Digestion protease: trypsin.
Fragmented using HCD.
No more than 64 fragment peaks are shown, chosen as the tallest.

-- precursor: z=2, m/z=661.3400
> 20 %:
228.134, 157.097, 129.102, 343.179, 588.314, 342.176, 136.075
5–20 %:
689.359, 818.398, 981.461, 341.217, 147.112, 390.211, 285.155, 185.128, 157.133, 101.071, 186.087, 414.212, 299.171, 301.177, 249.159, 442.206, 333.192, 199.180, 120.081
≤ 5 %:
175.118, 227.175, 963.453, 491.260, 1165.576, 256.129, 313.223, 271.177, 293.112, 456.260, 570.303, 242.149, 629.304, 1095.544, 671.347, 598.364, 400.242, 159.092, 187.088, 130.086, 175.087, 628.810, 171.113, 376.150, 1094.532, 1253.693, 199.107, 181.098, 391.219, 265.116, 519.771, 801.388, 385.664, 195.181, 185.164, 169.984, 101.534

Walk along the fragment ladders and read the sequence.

Since the precursor at m/z 661.3400 has charge 2+, its neutral mass is 1320.665 Da.

y series read C-terminus first; origin at water plus a proton (19.018):
y1 147.112: +128.094 = K
y2 333.192: +186.080 = W
y3 390.211: +57.019 = G
y4 491.260: +101.049 = T
y5 588.314: +97.054 = P
y6 689.359: +101.045 = T
y7 818.398: +129.039 = E
y8 981.461: +163.063 = Y
y9 1094.532: +113.071 = L/I
y10 1165.576: +71.044 = A
Last y -> MH+ (whole peptide): 156.10 = possibly R, or G + V (order not shown)

b fragments, read from the N-terminus, starting with one proton (1.007):
b(n) 157.097: +156.090 = possibly R, or G + V (order not shown)
b(n) 228.134: +71.037 = A
b(n) 341.217: +113.083 = L/I

Partial sequence: <156.090>ALYETPTGWK. L is written for L/I.

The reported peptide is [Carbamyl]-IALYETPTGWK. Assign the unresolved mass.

156.090 Da is [Carbamyl]-I, whose residues add up to 156.090.
Total: 1320.671 Da calculated, 1320.665 Da from the precursor.

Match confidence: secure
Peak annotations:
* 228.134 = b2
* 157.097 = b1
* 129.102 = a1
* 588.314 = y5
* 136.075 = immonium Y
* 689.359 = y6
* 818.398 = y7
* 981.461 = y8
* 341.217 = b3
* 147.112 = y1
* 390.211 = y3
* 185.128 = int. AL
* 157.133 = int. AL-CO
* 442.206 = int. PTGW
* 333.192 = y2
* 963.453 = y8-H2O
* 491.260 = y4
* 1165.576 = y10
* 256.129 = int. PTG
* 313.223 = a3
* 293.112 = int. YE
* 570.303 = y5-H2O
* 1095.544 = y9 isotope
* 671.347 = y6-H2O
* 159.092 = immonium W
* 130.086 = y1-NH3
* 171.113 = int. TP-CO
* 1094.532 = y9
* 199.107 = int. TP
* 181.098 = int. TP-H2O
* 265.116 = int. YE-CO
* 801.388 = y7-NH3